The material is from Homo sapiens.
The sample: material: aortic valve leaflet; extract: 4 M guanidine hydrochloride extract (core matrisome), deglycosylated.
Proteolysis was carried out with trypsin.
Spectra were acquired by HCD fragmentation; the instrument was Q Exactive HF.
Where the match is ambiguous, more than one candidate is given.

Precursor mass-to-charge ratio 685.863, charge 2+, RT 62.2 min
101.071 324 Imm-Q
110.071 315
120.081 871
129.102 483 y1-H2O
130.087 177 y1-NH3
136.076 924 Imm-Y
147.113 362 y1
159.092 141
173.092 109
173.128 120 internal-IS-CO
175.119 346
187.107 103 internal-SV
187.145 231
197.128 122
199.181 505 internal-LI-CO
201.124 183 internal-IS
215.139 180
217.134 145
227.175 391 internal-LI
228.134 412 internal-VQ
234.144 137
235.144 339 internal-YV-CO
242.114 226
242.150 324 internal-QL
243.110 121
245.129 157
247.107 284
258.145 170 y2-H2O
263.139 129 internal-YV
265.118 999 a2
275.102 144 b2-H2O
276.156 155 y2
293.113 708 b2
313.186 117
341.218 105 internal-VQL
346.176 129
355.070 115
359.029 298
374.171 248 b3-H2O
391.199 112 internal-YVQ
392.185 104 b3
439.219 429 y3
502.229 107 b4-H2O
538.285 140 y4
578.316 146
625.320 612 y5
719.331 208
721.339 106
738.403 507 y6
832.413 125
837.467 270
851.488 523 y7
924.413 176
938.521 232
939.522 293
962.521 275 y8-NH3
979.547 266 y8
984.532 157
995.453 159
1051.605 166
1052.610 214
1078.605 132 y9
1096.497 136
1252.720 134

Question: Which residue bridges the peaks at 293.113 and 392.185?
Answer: Observed 99.072, residue mass 99.068, matched to valine (V).

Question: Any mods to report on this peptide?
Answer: None.

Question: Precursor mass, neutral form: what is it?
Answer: The neutral mass is 1369.711 Da, from (m/z − 1.00728) × 2.

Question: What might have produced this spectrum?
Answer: EYVQLISVYEK (confidence 99%)

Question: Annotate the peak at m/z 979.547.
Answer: m/z 979.547: y8, the last 8 residues (QLISVYEK), charge 1+.

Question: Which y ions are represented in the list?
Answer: y1, y2, y3, y4, y5, y6, y7, y8 and y9.